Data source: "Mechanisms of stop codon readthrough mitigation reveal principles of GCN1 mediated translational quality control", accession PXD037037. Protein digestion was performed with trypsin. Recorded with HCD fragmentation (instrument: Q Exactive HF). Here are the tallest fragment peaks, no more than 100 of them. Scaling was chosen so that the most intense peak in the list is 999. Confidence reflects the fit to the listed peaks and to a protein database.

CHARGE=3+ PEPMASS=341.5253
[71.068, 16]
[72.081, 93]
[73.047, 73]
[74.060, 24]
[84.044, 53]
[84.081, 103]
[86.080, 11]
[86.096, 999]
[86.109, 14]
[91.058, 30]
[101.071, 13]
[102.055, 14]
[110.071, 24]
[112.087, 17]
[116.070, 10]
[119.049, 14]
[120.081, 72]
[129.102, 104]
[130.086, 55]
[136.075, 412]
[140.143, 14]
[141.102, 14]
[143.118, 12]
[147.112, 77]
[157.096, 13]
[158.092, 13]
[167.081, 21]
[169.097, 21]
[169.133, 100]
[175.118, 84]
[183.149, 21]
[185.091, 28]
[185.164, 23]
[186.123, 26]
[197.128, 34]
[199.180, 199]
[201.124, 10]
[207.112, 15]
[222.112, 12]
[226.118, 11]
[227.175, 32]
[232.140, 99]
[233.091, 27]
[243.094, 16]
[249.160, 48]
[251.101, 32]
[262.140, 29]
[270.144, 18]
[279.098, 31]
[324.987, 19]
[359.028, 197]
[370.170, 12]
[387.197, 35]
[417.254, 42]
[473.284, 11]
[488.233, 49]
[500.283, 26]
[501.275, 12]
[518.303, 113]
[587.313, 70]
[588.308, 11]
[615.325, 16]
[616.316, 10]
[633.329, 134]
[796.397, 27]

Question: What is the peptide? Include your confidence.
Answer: {"LIYDTK[Carbamidomethyl]GR": "fairly high, 90%"}

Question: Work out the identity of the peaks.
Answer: T immonium (74.060), L/I immonium (86.096), R-NH3 immonium (112.087), Y immonium (136.075), y(1)-NH3 (158.092), y(1) (175.118), a(2) (199.180), b(2) (227.175), y(2) (232.140), int(YD-CO) (251.101), int(YD) (279.098), y(3) (417.254), y(4)-NH3 (501.275), y(4) (518.303), y(5) (633.329), y(6) (796.397)